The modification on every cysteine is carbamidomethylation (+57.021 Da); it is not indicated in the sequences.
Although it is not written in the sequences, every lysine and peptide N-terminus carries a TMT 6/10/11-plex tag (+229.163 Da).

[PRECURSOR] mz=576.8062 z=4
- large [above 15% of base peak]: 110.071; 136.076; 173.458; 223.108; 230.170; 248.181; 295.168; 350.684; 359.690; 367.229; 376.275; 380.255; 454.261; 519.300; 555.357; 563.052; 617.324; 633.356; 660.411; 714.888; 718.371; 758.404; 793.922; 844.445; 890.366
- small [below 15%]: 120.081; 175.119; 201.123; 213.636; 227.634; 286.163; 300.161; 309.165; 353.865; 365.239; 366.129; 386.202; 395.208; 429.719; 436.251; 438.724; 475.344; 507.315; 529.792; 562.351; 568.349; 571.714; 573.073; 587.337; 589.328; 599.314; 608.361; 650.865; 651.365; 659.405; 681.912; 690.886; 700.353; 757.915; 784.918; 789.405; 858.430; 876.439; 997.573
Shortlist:
1) HSYTASYDIYDLNKR (0.99)
Modifications: only the fixed ones | Elemental formula: C98[13C]8H160N24[15N]2O31 | Calculated mass: 2303.1952 Da | Mass error: +0.2 ppm | Share of listed intensity explained: 68% | Cleavages seen: 10 of 14 | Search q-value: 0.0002 | Taxon: Homo sapiens
Peak labels: 110.071 imm. H | 136.076 imm. Y | 175.119 y1 | 227.634 b2^2 | 230.170 cleaved tag | 300.161 b3-H2O^2 | 309.165 b3^2 | 350.684 b4-H2O^2 | 359.690 b4^2 | 366.129 int SYD | 367.229 b1 | 380.255 y4^2 | 386.202 b5-H2O^2 | 395.208 b5^2 | 429.719 b6-H2O^2 | 436.251 b2-H2O | 438.724 b6^2 | 454.261 b2 | 519.300 y6^2 | 589.328 a3 | 599.314 b3-H2O | 617.324 b3 | 633.356 y8^2 | 714.888 y9^2 | 718.371 b4 | 758.404 y10^2 | 784.918 y11-H2O^2 | 789.405 b5 | 793.922 y11^2 | 844.445 y12^2 | 858.430 b6-H2O | 876.439 b6

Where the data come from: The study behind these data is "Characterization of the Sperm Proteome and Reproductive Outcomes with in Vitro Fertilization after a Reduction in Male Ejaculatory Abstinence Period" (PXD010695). Species sampled: Homo sapiens. Sample details: material: sperm from semen; clinical group: normal. Digestion was done with trypsin. Recorded with HCD fragmentation (instrument: Orbitrap Fusion).